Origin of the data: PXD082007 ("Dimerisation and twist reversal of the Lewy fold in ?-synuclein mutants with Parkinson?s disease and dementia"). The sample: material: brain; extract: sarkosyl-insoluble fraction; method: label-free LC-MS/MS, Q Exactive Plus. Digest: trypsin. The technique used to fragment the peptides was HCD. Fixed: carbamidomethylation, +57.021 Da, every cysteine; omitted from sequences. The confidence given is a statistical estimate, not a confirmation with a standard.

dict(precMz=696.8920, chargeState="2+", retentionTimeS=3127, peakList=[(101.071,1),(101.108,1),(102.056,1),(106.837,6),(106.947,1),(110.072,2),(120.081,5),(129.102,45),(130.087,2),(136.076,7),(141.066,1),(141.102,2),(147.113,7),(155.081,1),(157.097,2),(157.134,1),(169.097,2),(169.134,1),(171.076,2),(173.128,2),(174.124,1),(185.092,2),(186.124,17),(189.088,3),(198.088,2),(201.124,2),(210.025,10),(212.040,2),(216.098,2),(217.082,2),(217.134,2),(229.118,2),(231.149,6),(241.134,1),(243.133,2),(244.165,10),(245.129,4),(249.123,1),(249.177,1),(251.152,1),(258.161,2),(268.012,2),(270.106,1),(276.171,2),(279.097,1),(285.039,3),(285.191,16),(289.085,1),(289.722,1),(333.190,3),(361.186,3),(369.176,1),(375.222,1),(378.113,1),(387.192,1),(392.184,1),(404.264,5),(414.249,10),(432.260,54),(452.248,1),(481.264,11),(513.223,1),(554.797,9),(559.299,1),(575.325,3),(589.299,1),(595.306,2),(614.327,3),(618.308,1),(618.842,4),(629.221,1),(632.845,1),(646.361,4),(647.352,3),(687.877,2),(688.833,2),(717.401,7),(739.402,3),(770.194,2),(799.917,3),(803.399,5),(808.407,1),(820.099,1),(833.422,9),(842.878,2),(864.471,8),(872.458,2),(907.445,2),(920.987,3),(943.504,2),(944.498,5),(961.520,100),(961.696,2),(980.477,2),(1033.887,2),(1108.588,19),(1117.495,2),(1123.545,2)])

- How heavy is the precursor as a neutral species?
  In daltons, 1391.769, from (m/z − 1.00728) × 2.

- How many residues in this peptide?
  It contains 13 residues.

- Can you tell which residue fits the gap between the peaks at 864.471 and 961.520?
  Observed 97.049, residue mass 97.053, matched to proline (P).

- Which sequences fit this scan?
  1) VGKFPFAANSRAK	firm

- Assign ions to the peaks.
  101.108 is Imm-K; 120.081 is Imm-F; 129.102 is a2; 130.087 is y1-NH3; 147.113 is y1; 157.097 is b2; 186.124 is internal-GK; 201.124 is y2-NH3; 217.134 is internal-FP-CO; 245.129 is internal-FP; 276.171 is internal-KF; 285.191 is b3; 333.190 is internal-GKF; 404.264 is a4; 414.249 is b4-H2O; 432.260 is b4; 481.264 is y9++; 554.797 is y10++; 575.325 is y5; 618.842 is y11++; 646.361 is y6; 647.352 is y12++; 687.877 is parent-H2O++; 717.401 is y7; 864.471 is y8; 943.504 is y9-H2O; 944.498 is y9-NH3; 961.520 is y9; 1108.588 is y10

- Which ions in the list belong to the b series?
  b2, b3 and b4.

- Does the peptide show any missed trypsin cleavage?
  2: after K3 and R11.

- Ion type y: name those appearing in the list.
  y1, y5, y6, y7, y8, y9, y10, y11 and y12.

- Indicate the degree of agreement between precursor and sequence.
  Calculation gives m/z 696.8910, hence an error of +1.5 ppm.